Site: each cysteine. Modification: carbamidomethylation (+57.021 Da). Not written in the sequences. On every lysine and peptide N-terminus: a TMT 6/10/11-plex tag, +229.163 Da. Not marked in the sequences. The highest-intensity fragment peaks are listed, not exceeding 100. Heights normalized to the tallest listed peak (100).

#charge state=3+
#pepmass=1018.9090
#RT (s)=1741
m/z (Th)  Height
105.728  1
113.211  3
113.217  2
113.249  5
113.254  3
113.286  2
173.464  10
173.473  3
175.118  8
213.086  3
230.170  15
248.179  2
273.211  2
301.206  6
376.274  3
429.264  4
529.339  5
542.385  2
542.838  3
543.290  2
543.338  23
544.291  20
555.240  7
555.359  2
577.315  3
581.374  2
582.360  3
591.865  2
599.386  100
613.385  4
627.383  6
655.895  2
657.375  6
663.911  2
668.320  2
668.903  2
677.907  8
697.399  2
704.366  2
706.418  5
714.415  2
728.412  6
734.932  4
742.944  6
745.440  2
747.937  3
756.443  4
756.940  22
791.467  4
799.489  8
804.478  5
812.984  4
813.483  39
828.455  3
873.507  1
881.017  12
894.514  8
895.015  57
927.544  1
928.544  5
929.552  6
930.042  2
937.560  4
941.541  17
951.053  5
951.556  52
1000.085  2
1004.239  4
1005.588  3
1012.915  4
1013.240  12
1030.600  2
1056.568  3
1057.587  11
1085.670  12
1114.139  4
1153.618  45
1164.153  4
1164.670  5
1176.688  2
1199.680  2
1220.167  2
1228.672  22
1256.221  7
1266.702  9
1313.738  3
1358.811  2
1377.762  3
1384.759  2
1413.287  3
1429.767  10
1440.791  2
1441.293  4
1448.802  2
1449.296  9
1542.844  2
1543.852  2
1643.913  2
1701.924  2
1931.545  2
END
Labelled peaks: 175.118 y1; 213.086 int PD; 230.170 cleaved tag; 273.211 a1; 301.206 b1; 429.264 b2; 542.385 int LAK; 543.338 b6^2+; 544.291 b3; 555.240 int PDIND; 577.315 y10^2+; 581.374 y5-18; 582.360 y5-17; 591.865 b7^2+; 599.386 y5; 627.383 b8^2+; 657.375 b4; 668.903 b9-18^2+; 677.907 b9^2+; 706.418 b10^2+; 714.415 y6; 728.412 b5; 747.937 b11-18^2+; 756.940 b11^2+; 804.478 b12-18^2+; 813.483 b12^2+; 828.455 y7; 895.015 b13^2+; 941.541 y8; 951.556 b14^2+; 1000.085 b15^2+; 1012.915 precursor-18^3+; 1013.240 precursor-17^3+; 1056.568 y9; 1057.587 b16^2+; 1085.670 b6; 1114.139 b17^2+; 1153.618 y10; 1164.153 y19^2+; 1199.680 y20^2+; 1220.167 b19-17^2+; 1228.672 b19^2+; 1256.221 y21^2+; 1266.702 y11; 1313.738 y22^2+; 1377.762 y23^2+; 1429.767 y12; 1542.844 y13; 1543.852 y13 iso1
Likeliest peptide: AQDLAKPATGTLYLPDINDPTLIR (confidence 0.99)
Mods: only the fixed ones; Explained intensity: 77%; Bond coverage: 20 of 23; Precursor neutral mass: 3053.705 Da; Residues the ladder does not order: P20-I23

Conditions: Biological source: Thermochaetoides thermophila. The protease used was trypsin. The instrument was Q Exactive Plus, and the fragmentation method was HCD.